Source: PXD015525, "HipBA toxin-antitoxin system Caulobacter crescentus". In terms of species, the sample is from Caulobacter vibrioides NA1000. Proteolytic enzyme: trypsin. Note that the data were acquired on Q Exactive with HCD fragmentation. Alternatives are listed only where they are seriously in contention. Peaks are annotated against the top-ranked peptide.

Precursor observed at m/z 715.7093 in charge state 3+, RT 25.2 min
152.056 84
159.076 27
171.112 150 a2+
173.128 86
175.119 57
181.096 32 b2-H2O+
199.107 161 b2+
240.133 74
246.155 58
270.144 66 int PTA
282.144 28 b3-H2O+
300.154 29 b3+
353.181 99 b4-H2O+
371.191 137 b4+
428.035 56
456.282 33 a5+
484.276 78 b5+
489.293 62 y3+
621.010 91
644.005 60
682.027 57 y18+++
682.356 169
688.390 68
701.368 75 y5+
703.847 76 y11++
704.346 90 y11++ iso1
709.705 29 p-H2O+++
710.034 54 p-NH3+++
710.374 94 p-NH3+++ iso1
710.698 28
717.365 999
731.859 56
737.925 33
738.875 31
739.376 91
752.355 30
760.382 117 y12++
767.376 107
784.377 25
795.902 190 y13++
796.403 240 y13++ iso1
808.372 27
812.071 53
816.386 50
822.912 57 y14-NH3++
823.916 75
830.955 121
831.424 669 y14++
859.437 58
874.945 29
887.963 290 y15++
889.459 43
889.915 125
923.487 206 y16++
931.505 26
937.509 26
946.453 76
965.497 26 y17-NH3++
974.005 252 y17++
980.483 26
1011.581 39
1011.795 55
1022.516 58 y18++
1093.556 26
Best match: TPTAIAAIGEYAREPDRWK (confidence 99%)
Modifications: none
Calculated monoisotopic mass: 2144.1015 Da
Intensity explained: 53%
Bonds covered: 10 of 18
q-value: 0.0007
Protein: Zinc dependent phospholipase C/S1-P1 nuclease-family protein (CCNA_01183, A0A0H3C6P5)
Position in protein: 52-70
Precursor neutral mass: 2144.106 Da
Stretches of unproven order: G9-E14, P15-D16, R17-K19